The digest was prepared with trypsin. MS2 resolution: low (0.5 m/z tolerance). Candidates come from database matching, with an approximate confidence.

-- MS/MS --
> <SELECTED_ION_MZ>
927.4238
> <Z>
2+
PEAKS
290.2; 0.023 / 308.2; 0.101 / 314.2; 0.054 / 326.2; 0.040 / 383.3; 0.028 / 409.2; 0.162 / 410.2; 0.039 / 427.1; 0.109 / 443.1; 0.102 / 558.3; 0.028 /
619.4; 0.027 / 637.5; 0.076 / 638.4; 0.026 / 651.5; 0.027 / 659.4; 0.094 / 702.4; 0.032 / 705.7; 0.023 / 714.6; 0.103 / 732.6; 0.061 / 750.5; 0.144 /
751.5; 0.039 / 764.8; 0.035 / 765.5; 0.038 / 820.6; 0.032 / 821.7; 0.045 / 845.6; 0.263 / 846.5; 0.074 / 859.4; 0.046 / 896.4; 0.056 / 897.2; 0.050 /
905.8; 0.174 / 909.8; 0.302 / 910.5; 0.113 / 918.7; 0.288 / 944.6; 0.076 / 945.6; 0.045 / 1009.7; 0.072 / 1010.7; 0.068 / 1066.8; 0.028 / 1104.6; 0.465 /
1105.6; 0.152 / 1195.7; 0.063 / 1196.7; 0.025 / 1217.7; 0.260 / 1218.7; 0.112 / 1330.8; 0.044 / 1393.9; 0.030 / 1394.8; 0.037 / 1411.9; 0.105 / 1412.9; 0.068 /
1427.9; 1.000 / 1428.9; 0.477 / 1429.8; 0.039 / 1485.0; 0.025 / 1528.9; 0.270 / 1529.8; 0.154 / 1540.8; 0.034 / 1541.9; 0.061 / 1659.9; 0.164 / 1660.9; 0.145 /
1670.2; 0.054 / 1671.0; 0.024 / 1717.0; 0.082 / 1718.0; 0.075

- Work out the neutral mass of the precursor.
  1852.833 Da, where the mass equals 2 times (m/z − 1.00728).

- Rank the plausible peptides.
  HGMTPIIC(cam)VGETDEER(+10)
Probability: 0.99

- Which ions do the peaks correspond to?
  1427.9 y12
1428.9 y12 iso1
1104.6 y9
918.7 precursor-H2O++
1528.9 y13
845.6 y7
1217.7 y10
1659.9 y14
409.2 b4-H2O
1529.8 y13 iso1
1105.6 y9 iso1
1660.9 y14 iso1
750.5 b7
910.5 b8
1218.7 y10 iso1
427.1 b4
1411.9 b13
714.6 y12++
443.1 y3
308.2 b3-H2O
659.4 y5
1717.0 y15
637.5 b6
944.6 y8
1718.0 y15 iso1
846.5 y7 iso1
1009.7 b9
1412.9 b13 iso1
1195.7 b11
732.6 b7-H2O
314.2 y2
945.6 y8 iso1
1330.8 y11
326.2 b3
751.5 b7 iso1
410.2 b4-H2O iso1
1540.8 b14
1393.9 b13-H2O
558.3 y4
1066.8 b10
619.4 b6-H2O
638.4 b6 iso1
1196.7 b11 iso1